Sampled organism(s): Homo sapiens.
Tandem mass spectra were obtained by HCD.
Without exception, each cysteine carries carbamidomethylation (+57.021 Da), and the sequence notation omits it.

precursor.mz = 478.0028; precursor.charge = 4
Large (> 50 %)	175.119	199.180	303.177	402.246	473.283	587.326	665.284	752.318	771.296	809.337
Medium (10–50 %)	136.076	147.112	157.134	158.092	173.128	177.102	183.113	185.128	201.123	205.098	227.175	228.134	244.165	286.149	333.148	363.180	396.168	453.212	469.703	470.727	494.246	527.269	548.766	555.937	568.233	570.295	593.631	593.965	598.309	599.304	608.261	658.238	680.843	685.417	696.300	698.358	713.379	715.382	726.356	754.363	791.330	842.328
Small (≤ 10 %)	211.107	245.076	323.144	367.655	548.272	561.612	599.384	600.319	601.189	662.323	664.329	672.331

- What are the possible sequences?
  LLNAHSSKDEVQNAVQR
Confidence: 0.99

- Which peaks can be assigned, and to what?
  y1-NH3: 158.092
y1: 175.119
a2: 199.180
b2: 227.175
y2-NH3: 286.149
y2: 303.177
int. NAH: 323.144
y3: 402.246
y4: 473.283
b10++: 548.272
y15+++: 561.612
y5-NH3: 570.295
y5: 587.326
y16+++: 599.304
y12-NH3++: 672.331
y12++: 680.843
y6-NH3: 698.358
y6: 715.382